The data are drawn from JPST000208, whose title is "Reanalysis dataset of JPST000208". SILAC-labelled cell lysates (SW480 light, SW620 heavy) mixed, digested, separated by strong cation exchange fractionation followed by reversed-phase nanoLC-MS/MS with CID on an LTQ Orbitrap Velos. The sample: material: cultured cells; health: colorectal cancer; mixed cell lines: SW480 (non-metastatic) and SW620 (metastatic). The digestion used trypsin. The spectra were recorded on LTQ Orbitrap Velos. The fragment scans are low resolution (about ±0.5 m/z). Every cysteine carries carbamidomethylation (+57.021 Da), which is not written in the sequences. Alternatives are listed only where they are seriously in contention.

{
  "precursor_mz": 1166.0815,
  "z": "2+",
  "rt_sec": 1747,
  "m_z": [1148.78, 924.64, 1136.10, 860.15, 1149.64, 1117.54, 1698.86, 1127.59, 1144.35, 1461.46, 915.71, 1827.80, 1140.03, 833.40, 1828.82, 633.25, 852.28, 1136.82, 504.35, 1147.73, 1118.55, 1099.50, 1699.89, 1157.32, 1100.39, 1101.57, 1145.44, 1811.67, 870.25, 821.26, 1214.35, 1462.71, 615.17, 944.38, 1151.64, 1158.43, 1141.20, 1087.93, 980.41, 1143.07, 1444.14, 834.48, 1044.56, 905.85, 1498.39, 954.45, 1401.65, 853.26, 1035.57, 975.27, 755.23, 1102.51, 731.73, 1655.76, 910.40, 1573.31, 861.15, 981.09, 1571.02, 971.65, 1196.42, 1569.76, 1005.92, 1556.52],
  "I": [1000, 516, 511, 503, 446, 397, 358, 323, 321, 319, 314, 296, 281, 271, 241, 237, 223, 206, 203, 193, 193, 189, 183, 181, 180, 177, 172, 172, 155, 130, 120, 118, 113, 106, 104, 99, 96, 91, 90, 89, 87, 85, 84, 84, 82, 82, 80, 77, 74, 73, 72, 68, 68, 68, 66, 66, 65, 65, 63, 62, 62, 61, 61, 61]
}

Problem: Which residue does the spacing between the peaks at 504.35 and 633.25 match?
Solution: Taking the difference yields 128.90, in agreement with glutamate (E), residue mass 129.04.

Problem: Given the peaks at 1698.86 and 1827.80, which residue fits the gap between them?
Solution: Delta = 128.94; match: glutamate (E) (residue mass 129.04).

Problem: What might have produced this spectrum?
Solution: LIQEEKENTEQRAEEIESR
How sure: 99%

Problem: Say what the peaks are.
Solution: {"y4": 504.35, "y5": 633.25, "y12^2+": 731.73, "y7": 833.40, "y7 iso1": 834.48, "b7-18": 852.28, "b7-18 iso1": 853.26, "y14^2+": 860.15, "b7": 870.25, "y15-18^2+": 915.71, "y15^2+": 924.64, "b17^2+": 1035.57, "y9-18": 1099.50, "y9": 1117.54, "y9 iso1": 1118.55, "prec-18^2+": 1157.32, "b10-18": 1196.42, "b10": 1214.35, "y12": 1461.46, "b13": 1569.76, "b14": 1698.86, "b14 iso1": 1699.89, "b15": 1827.80, "b15 iso1": 1828.82}

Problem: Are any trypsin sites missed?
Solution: 2 altogether: after K6 and R12.

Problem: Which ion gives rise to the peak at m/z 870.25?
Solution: The peak at m/z 870.25 belongs to b7, i.e. the first 7 residues (LIQEEKE), charge 1+.